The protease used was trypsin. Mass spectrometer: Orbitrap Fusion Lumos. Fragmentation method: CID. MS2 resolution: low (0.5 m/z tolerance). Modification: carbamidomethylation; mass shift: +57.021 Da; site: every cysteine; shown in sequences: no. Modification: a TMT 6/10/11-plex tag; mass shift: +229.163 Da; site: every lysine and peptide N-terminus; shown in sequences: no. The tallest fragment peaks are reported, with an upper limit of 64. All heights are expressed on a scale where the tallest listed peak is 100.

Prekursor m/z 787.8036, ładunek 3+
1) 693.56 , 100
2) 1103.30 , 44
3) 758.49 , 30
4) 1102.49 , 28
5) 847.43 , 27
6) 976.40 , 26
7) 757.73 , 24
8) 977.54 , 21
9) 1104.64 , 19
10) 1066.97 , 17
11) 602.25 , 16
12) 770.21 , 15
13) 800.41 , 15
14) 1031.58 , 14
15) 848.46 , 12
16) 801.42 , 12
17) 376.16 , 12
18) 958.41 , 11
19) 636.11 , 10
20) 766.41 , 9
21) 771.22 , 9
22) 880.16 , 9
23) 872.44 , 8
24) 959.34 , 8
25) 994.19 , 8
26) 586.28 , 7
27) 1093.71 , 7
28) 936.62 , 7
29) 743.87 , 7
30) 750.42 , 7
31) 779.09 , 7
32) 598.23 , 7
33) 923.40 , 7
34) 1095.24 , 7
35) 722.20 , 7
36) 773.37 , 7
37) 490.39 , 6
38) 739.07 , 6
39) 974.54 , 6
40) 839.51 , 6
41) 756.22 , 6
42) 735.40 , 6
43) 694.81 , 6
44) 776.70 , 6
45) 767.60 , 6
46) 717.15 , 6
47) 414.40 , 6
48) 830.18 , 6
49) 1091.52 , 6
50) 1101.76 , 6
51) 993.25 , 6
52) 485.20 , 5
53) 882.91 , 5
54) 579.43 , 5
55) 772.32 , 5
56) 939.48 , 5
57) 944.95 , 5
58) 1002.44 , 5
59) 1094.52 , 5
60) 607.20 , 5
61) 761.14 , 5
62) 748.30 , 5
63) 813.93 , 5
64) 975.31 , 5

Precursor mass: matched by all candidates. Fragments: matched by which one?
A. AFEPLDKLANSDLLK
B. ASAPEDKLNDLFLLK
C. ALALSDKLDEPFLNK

It is C, ALALSDKLDEPFLNK.

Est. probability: 99%
Ion assignments: [(376.16, "y1"), (750.42, "y4"), (847.43, "y5"), (976.40, "y6"), (1091.52, "y7"), (974.54, "y13++"), (1031.58, "y14++"), (414.40, "b2"), (485.20, "b3"), (598.23, "b4"), (800.41, "b6"), (579.43, "b7++"), (636.11, "b8++"), (693.56, "b9++"), (757.73, "b10++"), (880.16, "b12++"), (936.62, "b13++"), (958.41, "y6-H2O"), (848.46, "y5 isotope"), (959.34, "y6-H2O isotope")]